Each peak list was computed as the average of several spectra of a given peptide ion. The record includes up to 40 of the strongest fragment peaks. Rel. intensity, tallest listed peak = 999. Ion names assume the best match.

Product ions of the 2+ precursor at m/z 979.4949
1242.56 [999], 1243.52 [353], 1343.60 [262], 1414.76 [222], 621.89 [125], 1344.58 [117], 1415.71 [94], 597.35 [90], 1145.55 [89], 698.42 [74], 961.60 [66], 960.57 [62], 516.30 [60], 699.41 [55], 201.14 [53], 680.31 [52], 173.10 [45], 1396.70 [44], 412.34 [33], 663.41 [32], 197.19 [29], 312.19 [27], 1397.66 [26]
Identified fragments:
960.57  y8
1145.55  y10 +GQ
1242.56  y11 +P
621.89  y11²⁺
1343.60  y12 +T
1414.76  y13 +A
663.41  y12-H2O²⁺
1396.70  y13-H2O
597.35  b6-H2O
698.42  b7-H2O
516.30  a5
1243.52  y11 M+1
1344.58  y12 M+1
1415.71  y13 M+1
Suggested sequence: ELTSLATPGQVDQSQLDR
Confidence: fairly confident, 90%
Mods: none | Share of listed intensity explained: 87% | Order taken from the database: E1-L5, G9-Q10, V11-R18

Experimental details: The material is from Zea mays. Fragmentation method: HCD. Fragment m/z values are accurate only to about 0.5.